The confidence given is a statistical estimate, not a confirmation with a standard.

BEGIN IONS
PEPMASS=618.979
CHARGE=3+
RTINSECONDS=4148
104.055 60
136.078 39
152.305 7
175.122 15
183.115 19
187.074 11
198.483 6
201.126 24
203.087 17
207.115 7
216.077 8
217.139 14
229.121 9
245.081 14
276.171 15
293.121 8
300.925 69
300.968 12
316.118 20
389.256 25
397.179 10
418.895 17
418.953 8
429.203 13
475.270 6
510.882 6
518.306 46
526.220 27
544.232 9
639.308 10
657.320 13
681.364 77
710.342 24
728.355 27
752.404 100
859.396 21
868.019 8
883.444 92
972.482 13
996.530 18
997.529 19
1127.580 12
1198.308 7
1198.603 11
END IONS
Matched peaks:
mz,ion
752.40,y6
883.44,y7
681.36,y5
104.06,imm M
136.08,imm Y
728.36,b7
526.22,b5-18
389.26,y3
201.13,a2
710.34,b7-18
859.40,b8
316.12,internal ADE
997.53,y8 isotope
996.53,y8
203.09,internal AM
175.12,y1
276.17,y2
245.08,internal DE
657.32,b6
429.20,internal ADEI
972.48,b9
1127.58,y9
187.07,internal AD
1198.60,y10
639.31,b6-18
397.18,b4-18
544.23,b5
229.12,b2
Putative peptide: EVADEIAMLMAYEITR
Assignment confidence: confident, 99%
Modifications: none | Formula: C80H131N19O27S2 | Theoretical neutral mass: 1853.8903 Da | Bonds covered: 11 of 15 | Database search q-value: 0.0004 | Protein match: Uracil phosphoribosyltransferase (upp, A0A2X0SG18) | Location: 33-48 | Observed mass: 1853.915 Da

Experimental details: Experimental condition: material: bacterial cells; medium: meat simulation medium; time: exponential growth phase. Proteins were subjected to digestion with trypsin. Fragmentation: HCD; instrument: Q Exactive HF-X.